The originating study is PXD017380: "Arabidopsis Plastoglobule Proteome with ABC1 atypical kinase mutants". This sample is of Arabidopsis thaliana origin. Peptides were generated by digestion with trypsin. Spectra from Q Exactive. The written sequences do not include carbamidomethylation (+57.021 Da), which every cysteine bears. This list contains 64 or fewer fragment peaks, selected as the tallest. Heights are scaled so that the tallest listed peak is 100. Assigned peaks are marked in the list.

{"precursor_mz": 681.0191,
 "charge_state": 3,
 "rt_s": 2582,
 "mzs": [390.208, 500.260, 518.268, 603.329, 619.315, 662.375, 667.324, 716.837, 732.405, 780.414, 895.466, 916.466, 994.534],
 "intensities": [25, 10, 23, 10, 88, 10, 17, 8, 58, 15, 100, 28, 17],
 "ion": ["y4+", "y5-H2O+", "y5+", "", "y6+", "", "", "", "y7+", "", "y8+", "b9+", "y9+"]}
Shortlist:
  LEGLSLTSDMVYITQSAGR - 0.45
  IEGLSLTSDMVYITQSAGR - 0.45
Observed mass: 2040.035 Da